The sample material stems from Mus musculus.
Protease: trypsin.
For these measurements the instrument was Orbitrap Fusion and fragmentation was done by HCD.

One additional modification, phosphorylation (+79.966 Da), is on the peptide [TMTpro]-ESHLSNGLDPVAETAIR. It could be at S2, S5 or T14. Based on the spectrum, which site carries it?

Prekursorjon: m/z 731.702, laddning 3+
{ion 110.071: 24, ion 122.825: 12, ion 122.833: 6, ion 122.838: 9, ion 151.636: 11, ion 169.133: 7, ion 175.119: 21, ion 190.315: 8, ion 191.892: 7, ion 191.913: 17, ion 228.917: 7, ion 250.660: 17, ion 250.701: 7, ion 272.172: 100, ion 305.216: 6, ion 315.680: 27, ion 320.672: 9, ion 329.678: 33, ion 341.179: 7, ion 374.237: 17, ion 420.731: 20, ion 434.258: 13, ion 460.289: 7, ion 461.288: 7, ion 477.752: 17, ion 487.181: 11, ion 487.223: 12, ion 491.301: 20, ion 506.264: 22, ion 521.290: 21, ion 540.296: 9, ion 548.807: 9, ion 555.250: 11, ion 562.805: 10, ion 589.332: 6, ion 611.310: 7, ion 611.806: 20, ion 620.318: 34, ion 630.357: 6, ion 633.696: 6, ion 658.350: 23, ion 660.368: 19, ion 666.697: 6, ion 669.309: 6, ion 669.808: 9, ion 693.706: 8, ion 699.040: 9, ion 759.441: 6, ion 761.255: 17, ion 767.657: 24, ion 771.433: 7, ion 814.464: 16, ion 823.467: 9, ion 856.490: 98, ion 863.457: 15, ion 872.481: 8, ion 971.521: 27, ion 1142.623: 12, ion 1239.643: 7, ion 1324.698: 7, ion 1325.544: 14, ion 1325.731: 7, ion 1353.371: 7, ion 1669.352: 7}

The site is S5: [TMTpro]-ESHLS[Phospho]NGLDPVAETAIR. ion(s): b3 2+ at 329.678, b2 at 521.290 and b3 at 658.350 | fits: S5 | does not fit: S2. The observation of y6 at 660.368, y8 at 856.490 and y9 at 971.521 is consistent with S5 and inconsistent with T14.

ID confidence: near certain, 99%
Assigned peaks: y1 175.119 | y4 460.289 | y5 589.332 | y6 660.368 | y7 759.441 | y8 856.490 | y9 971.521 | b1 434.258 | b2 521.290 | b3 658.350 | b3 2+ 329.678 | b4 771.433 | b7 2+ 555.250 | b9 2+ 669.309 | y13-H3PO4 1324.698 | b3-H2O 2+ 320.672 | b5-H3PO4 2+ 420.731 | b6-H3PO4 2+ 477.752 | b7-H3PO4 2+ 506.264 | b8-H3PO4 2+ 562.805 | b9-H3PO4 1239.643 | b9-H3PO4 2+ 620.318 | a3 630.357 | prec-H3PO4 3+ 699.040 | immonium H 110.071 | cleaved tag 305.216 | b9 2+ M+1 669.808